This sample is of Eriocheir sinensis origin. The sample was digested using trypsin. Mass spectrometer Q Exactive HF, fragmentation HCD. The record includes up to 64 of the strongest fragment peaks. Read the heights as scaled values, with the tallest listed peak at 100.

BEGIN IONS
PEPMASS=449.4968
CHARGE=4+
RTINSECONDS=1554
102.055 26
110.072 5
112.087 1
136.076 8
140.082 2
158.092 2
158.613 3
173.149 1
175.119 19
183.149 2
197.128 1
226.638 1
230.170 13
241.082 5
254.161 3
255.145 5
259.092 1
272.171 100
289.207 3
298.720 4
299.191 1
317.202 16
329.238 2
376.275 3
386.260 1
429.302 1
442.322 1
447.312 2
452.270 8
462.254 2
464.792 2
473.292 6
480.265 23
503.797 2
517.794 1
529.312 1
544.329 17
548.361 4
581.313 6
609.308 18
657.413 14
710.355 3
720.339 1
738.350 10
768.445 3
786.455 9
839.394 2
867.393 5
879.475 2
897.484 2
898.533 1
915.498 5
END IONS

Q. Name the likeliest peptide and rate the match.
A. (tmt)-SYEEELAK(tmt)DPR (secure)

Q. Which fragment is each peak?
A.
ion	m/z
Imm-E	102.06
Imm-R-NH3	112.09
Imm-Y	136.08
y1-NH3	158.09
y1	175.12
tag ion	230.17
internal EE-H2O	241.08
y2-H2O	254.16
y2-NH3	255.15
internal EE	259.09
y2	272.17
a1	289.21
b1	317.20
internal AK(tmt)	429.30
a2	452.27
b2-H2O	462.25
y6²⁺	464.79
internal K(tmt)D	473.29
b2	480.27
y7²⁺	529.31
internal AK(tmt)D	544.33
a3	581.31
b3	609.31
internal LAK(tmt)D	657.41
a4	710.36
b4-H2O	720.34
b4	738.35
a5	839.39
b5	867.39

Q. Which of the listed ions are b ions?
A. b1, b2, b3, b4 and b5.

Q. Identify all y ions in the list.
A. y1, y2, y6 and y7.

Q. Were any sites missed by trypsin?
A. The count is 1, after K8.